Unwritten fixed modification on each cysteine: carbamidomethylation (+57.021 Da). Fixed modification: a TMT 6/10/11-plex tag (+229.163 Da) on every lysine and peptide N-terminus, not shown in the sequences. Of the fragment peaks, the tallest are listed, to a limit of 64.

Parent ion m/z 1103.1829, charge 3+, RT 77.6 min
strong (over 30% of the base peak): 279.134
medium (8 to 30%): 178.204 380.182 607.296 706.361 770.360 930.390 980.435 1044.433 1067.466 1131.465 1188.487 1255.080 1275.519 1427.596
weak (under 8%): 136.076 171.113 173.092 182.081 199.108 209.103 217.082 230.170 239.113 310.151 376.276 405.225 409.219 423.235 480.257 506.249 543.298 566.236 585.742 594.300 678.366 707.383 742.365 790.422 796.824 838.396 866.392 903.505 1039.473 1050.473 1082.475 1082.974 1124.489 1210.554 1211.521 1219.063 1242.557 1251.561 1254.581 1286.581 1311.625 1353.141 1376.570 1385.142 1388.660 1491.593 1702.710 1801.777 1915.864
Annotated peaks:
| m/z | ion |
|---|---|
| 136.076 | immonium Y |
| 171.113 | int(AV) |
| 173.092 | int(TA) |
| 182.081 | y1 |
| 199.108 | int(TP) |
| 209.103 | int(HA) |
| 217.082 | int(TD) |
| 230.170 | tag ion |
| 239.113 | int(TH) |
| 279.134 | y2 |
| 310.151 | int(THA) |
| 380.182 | y3 |
| 409.219 | int(AVTH) |
| 423.235 | int(THAL) |
| 506.249 | b2 |
| 543.298 | b3-CH4SO |
| 607.296 | b3 |
| 706.361 | b4-CH4SO |
| 742.365 | a4 |
| 770.360 | b4 |
| 866.392 | b5-CH4SO |
| 930.390 | b5 |
| 980.435 | b6-CH4SO |
| 1044.433 | b6 |
| 1067.466 | b7-CH4SO |
| 1124.489 | b8-CH4SO |
| 1131.465 | b7 |
| 1188.487 | b8 |
| 1211.521 | b9-CH4SO |
| 1242.557 | b21-NH3++ |
| 1275.519 | b9 |
| 1286.581 | b22++ |
| 1376.570 | b10 |
| 1385.142 | b24-NH3++ |
| 1427.596 | b11-CH4SO |
| 1491.593 | b11 |
| 1702.710 | b14-CH4SO |
| 1801.777 | b15-CH4SO |
Assignment: M[+15.9949]ETYCNSGSTDTSSVINAVTHALTAATPY
Confidence: 99%
Modifications: oxidation on M1
Molecular formula: C136[13C]4H220N35[15N]O52S2
Precursor error: +1.4 ppm
Matched intensity: 73%
Cleavages seen: 14 of 28
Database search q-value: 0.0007
Specificity: one end was not made by the enzyme

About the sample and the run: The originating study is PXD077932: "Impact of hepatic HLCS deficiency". The sample derives from Mus musculus. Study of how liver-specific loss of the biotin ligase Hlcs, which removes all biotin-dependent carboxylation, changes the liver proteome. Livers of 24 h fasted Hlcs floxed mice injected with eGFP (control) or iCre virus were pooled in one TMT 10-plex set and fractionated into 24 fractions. The sample: run type: fraction series; material: liver; genotype: Hlcs floxed; time: 24 h fasted; tmt mix: eGFP-injected control and iCre-injected Hlcs liver knockout; fraction: 7. Cleaved with trypsin. Measured on Orbitrap Fusion Lumos (HCD).